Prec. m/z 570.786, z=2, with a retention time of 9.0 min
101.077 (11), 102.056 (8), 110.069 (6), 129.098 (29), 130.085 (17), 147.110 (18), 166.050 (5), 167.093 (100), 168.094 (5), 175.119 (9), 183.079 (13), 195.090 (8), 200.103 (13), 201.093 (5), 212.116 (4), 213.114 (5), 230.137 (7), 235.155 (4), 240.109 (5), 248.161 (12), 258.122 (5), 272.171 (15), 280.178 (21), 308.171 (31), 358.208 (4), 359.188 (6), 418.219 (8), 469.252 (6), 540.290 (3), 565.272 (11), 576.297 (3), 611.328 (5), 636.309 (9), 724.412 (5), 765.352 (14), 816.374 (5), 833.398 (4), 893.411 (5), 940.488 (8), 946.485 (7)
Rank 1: H[Carbamidomethyl]LQEAEQTK (likely) / [Carbamidomethyl]-HLQEAEQTK (unlikely)
The fragments leave the site open.
Species: Homo sapiens
Assignments for the leading candidate:
Imm-E: 102.056
Imm-H: 110.069
y1-NH3: 130.085
a1: 167.093
y2: 248.161
a2: 280.178
b2: 308.171
y3-H2O: 358.208
y3-NH3: 359.188
b3-H2O: 418.219
b4: 565.272
y5: 576.297
b5: 636.309
b6: 765.352
y7-NH3: 816.374
y7: 833.398
b7: 893.411
y8: 946.485

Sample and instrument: Sample organism: Homo sapiens. Recorded for this sample: strain: U2OS; material: cells; genotype: stable expression of 3xFlag-tagged C3orf33; treatment: anti-Flag affinity purification; medium: DMEM high glucose with 10% FBS; extract: anti-Flag bead eluate (3xFlag peptide competition). The proteins underwent trypsin digestion. Acquisition instrument: Q Exactive.